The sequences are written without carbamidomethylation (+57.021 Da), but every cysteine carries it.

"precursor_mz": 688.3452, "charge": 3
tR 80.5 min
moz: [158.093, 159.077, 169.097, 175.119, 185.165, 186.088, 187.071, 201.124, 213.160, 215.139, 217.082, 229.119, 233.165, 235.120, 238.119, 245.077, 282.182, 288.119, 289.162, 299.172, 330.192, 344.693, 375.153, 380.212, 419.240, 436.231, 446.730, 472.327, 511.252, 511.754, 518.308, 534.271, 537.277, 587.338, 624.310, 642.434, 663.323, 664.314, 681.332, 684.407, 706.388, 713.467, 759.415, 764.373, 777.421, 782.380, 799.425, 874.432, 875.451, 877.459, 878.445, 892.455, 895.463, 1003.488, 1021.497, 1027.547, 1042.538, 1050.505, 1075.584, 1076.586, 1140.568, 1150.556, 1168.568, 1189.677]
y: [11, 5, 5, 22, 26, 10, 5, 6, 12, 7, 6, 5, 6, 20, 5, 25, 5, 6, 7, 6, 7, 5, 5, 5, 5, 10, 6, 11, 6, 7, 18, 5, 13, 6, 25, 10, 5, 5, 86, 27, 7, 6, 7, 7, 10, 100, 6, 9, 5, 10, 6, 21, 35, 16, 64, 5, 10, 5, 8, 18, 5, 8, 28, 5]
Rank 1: HPLAVSTADEFLTGSTFNR
Confidence: 99%
Lower-ranked matches: none
Mods: none
Chemical formula: C91H139N25O30
Monoisotopic mass: 2062.0120 Da
Bond coverage: 15 of 18
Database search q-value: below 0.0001
Protein's organism: Paracoccus denitrificans
Measured neutral mass: 2062.014 Da
Stretches of unproven order: H1-P2, L3-A4, S6-T7
Matched peaks: 158.093: y1-NH3, 159.077: int TG, 175.119: y1, 187.071: int AD, 215.139: int LT, 217.082: int DE-CO, 235.120: b2, 245.077: int DE, 282.182: int PLA, 288.119: int TAD, 289.162: y2, 330.192: b3-H2O, 344.693: b7-H2O++, 375.153: int STAD, 380.212: b8-H2O++, 419.240: b4, 436.231: y3, 446.730: b9++, 511.252: b10++, 511.754: b10++ 13C, 518.308: b5, 537.277: y4, 624.310: y5, 663.323: y6-H2O, 681.332: y6, 706.388: b7, 759.415: b8-H2O, 764.373: y7-H2O, 777.421: b8, 782.380: y7, 877.459: y8-H2O, 878.445: y8-NH3, 892.455: b9, 895.463: y8, 1003.488: b10-H2O, 1021.497: b10, 1042.538: y9, 1140.568: a11, 1150.556: b11-H2O, 1168.568: b11

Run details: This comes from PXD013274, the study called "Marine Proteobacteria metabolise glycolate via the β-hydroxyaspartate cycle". The biological material was derived from Paracoccus denitrificans PD1222. The sample: strain: PD1222; material: cells; time: mid-exponential phase; extract: SDS lysate, tryptic peptides (SP3). Enzyme: trypsin. The instrument used was Q Exactive.